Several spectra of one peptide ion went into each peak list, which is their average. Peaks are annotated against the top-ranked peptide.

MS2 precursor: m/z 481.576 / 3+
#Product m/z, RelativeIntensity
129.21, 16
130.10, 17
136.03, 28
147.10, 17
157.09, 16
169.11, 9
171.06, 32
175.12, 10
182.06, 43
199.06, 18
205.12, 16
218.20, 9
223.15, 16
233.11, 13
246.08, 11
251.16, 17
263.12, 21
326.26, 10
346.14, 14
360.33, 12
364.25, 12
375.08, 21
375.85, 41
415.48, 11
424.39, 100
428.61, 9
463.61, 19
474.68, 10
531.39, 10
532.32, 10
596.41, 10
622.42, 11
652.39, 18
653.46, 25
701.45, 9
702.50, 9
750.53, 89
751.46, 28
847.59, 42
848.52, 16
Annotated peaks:
129.21 y1-H2O
147.10 y1
251.16 y7 3+
263.12 b2
326.26 y3-NH3
346.14 b3-H2O
364.25 b3
375.85 y7 2+
424.39 b8 2+ or y8 2+
531.39 y10-H2O 2+
596.41 y5
653.46 y6
750.53 y7
751.46 y7 13C
847.59 y8
848.52 y8 13C
Match: DM(+15.99)TMTPPGPRPVK
Match confidence: high
Modified residues: oxidation on M2 | Formula: C61H103N17O19S2 | Explained intensity: 55%

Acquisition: This sample is of Zea mays origin. Ions fragmented via HCD. Fragment m/z values are accurate only to about 0.5.